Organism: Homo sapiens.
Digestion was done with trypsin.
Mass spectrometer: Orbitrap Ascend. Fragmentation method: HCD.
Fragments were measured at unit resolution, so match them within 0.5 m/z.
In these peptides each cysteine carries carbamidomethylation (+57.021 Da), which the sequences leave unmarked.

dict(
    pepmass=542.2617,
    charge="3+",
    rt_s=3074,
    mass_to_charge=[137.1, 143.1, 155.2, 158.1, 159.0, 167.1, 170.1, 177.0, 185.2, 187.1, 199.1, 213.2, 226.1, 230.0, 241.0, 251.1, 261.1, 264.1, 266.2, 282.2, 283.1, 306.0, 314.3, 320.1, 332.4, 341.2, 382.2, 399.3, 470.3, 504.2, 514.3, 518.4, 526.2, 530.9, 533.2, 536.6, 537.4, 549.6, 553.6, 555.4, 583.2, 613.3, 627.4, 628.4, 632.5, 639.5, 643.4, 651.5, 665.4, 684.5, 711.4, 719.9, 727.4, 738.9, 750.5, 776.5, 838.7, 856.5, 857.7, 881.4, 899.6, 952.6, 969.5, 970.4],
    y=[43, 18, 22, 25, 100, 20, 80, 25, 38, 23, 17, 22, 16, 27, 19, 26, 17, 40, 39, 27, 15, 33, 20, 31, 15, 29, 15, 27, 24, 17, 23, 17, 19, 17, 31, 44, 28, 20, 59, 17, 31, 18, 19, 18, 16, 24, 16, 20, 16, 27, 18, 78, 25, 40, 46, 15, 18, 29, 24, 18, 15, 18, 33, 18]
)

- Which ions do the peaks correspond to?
  137.1 → y1-H2O
155.2 → y1
159.0 → imm W
526.2 → y4
536.6 → precursor-H2O+++
553.6 → y9++
613.3 → y5
627.4 → y10++
684.5 → y11++
719.9 → y12++
727.4 → y6
856.5 → y7
969.5 → y8
970.4 → y8 13C

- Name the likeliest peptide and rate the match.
  WANFHLENSGWQK[Label:13C(6)15N(2)]
Certainty: 0.99